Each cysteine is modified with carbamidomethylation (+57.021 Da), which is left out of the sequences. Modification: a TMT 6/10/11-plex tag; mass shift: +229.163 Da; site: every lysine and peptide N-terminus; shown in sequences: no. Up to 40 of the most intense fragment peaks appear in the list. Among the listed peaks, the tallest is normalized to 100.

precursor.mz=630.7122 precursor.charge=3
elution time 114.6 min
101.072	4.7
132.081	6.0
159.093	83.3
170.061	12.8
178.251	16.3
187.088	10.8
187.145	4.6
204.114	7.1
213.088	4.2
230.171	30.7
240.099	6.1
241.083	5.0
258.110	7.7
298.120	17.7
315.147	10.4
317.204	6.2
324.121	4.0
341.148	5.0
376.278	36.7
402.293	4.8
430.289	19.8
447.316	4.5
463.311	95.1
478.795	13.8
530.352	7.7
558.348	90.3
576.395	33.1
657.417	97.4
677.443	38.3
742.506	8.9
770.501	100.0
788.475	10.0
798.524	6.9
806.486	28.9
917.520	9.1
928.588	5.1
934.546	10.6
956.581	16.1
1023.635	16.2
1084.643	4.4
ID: SLQVLWQETLSK
P(correct): 99%
Next best: nothing close
Modified residues: only the fixed ones; Monoisotopic mass: 1889.1028 Da; Explained intensity: 85%; Bond coverage: 11 of 11; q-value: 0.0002; Source protein: Chromosomal replication initiator protein DnaA (dnaA, B8FXW6); Protein's organism: Desulfitobacterium hafniense; Neutral mass: 1889.115 Da
Explained peaks: 101.072 (immonium Q); 159.093 (immonium W); 230.171 (cleaved tag); 240.099 (internal QE-H2O); 258.110 (internal QE); 315.147 (internal WQ); 317.204 (b1); 376.278 (y1); 402.293 (a2); 430.289 (b2); 463.311 (y2); 530.352 (a3); 558.348 (b3); 576.395 (y3); 657.417 (b4); 677.443 (y4); 742.506 (a5); 770.501 (b5); 788.475 (y5-H2O); 806.486 (y5); 917.520 (y6-NH3); 928.588 (a6); 934.546 (y6); 956.581 (b6); 1084.643 (b7)

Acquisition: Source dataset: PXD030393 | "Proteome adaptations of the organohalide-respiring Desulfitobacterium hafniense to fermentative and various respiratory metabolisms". This one is from Desulfitobacterium hafniense DCB-2. Conditions of this sample: strain: DCB-2; material: cells; extract: OFF-Gel peptide fraction; fraction: 07. Protein digestion was performed with trypsin. The mass spectrometer used was Orbitrap Fusion Lumos, with HCD as the fragmentation method.